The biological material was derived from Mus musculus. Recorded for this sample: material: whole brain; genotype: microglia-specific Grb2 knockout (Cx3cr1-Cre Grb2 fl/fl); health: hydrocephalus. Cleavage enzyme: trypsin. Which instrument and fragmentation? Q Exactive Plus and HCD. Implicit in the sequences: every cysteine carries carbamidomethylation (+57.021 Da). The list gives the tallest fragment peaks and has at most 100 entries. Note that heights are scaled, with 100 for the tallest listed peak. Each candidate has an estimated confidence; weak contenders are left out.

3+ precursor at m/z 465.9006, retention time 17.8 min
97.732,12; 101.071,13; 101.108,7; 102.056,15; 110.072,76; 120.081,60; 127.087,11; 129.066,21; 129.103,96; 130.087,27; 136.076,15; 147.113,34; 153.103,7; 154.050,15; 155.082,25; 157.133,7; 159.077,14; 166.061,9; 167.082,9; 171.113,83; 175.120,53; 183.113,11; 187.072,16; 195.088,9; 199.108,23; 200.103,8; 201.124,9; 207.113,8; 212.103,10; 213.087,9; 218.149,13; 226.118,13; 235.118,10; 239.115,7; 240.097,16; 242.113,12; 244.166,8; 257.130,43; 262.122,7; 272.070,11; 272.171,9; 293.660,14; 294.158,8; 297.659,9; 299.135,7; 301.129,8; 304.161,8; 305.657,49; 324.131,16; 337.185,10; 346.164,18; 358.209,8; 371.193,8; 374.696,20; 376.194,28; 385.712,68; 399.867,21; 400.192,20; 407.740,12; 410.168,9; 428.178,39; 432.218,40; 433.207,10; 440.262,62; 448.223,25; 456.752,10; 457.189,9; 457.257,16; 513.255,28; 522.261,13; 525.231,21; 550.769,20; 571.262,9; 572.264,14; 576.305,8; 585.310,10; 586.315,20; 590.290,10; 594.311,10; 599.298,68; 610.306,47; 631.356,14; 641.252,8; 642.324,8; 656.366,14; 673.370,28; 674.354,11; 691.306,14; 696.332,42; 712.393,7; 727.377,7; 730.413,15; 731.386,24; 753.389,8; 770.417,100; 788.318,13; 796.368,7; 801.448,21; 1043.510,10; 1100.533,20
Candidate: TPPGSGEPPKSGER
Certainty: confident, 99%
Modified residues: none; Formula: C58H94N18O22; Theoretical neutral mass: 1394.6790 Da; Precursor mass error: +0.7 ppm; Matched intensity: 35%; Bonds covered: 9 of 13; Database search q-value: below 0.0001; From protein: Microtubule-associated protein tau (Mapt, P10637); Location: 473-486; Protein's organism: Mus musculus; Precursor neutral mass: 1394.680 Da
What each peak is: 101.108 (imm(K)) | 102.056 (imm(E)) | 171.113 (a2) | 175.120 (y1) | 199.108 (b2) | 242.113 (int(PGS)) | 299.135 (int(PGSG)) | 304.161 (y2) | 337.185 (y6^2) | 385.712 (y7^2) | 399.867 (y12^3) | 428.178 (int(PGSGE)) | 432.218 (y13^3) | 513.255 (y10-18^2) | 522.261 (y10^2) | 525.231 (int(PPGSGE)) | 550.769 (y11^2) | 576.305 (y5) | 590.290 (y12-18^2) | 599.298 (y12^2) | 673.370 (y6) | 753.389 (y7-17) | 770.417 (y7) | 1043.510 (y10) | 1100.533 (y11)